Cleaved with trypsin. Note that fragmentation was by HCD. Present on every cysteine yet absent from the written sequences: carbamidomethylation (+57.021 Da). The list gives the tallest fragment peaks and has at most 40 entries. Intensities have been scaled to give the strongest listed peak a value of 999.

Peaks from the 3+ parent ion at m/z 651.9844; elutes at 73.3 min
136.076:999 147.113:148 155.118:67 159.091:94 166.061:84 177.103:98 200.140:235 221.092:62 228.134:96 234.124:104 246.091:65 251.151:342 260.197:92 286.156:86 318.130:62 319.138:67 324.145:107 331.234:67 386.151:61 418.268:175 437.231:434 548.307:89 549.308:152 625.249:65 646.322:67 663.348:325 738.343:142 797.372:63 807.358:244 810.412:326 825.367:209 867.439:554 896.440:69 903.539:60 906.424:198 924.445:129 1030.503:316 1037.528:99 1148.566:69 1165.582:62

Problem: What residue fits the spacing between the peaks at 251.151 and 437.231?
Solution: The gap is 186.080, which matches tryptophan (W), residue mass 186.079.

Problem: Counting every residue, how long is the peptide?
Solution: The peptide has 16 residues.

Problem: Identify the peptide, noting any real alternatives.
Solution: IHWWDSVYGFNMSAIK
Conf.: firm, 99%

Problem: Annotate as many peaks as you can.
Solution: 136.08 immonium Y, 147.11 y1, 159.09 immonium W, 221.09 int YG, 246.09 int NM, 251.15 b2, 260.20 y2, 319.14 int GFN, 324.15 int HW, 331.23 y3, 418.27 y4, 437.23 b3, 549.31 y5, 625.25 int HWWD, 646.32 y6-17, 663.35 y6, 738.34 b5, 797.37 a6, 807.36 b6-18, 810.41 y7, 825.37 b6, 867.44 y8, 896.44 a7, 906.42 b7-18, 924.45 b7, 1030.50 y9

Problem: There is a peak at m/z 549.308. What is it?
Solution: The ion observed at m/z 549.308 is y5. It represents the last 5 residues (MSAIK), charge 1+.